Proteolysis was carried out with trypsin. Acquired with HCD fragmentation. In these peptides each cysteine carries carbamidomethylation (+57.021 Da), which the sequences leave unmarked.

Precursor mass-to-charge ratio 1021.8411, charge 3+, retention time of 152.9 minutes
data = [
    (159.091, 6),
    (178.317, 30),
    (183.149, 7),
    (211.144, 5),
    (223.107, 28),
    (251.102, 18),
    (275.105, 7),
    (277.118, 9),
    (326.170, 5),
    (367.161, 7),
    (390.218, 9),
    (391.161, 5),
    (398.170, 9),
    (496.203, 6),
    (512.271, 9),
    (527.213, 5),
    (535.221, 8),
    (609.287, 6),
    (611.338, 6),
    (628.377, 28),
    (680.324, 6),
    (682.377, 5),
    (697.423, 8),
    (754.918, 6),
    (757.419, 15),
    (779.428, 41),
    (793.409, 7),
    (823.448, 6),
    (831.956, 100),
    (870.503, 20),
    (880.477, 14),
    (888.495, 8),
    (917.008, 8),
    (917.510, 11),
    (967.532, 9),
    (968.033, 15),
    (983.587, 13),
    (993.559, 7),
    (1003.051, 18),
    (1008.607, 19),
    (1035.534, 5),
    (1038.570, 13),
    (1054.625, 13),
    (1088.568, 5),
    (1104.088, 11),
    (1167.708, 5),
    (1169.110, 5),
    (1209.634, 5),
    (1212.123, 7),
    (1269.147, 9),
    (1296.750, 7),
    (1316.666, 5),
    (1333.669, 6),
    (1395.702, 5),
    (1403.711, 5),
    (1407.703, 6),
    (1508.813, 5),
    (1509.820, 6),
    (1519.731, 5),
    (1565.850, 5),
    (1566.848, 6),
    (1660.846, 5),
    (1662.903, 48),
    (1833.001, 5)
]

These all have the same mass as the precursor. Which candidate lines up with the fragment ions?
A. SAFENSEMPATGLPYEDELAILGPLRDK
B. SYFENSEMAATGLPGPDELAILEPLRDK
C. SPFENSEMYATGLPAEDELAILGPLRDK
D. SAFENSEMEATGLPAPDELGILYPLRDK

Option: B; peptide: SYFENSEMAATGLPGPDELAILEPLRDK. Matched b and y ions: 1 for A, 24 for B, 1 for C and 1 for D.

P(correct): 99%
Fragment assignments: y15²⁺ at 831.96 | y15 at 1662.90 | a2 at 223.11 | y5 at 628.38 | y7 at 870.50 | b2 at 251.10 | y19²⁺ at 1003.05 | y6 at 757.42 | y18²⁺+i at 968.03 | y9 at 1054.63 | y8 at 983.59 | y20²⁺ at 1038.57 | y21²⁺ at 1104.09 | y17²⁺+i at 917.51 | FE internal at 277.12 | y18²⁺ at 967.53 | y24²⁺ at 1269.15 | b3 at 398.17 | y16²⁺ at 888.50 | y17²⁺ at 917.01 | y23²⁺ at 1212.12 | y11 at 1296.75 | LP-CO internal at 183.15 | PGPD internal at 367.16 | PGPDE internal at 496.20 | PGPDEL internal at 609.29 | y14+i at 1566.85 | y15-NH3²⁺ at 823.45 | y25²⁺ at 1333.67 | y13²⁺ at 754.92 | y10 at 1167.71 | y14 at 1565.85 | b4 at 527.21 | LP internal at 211.14 | FEN internal at 391.16 | y17 at 1833.00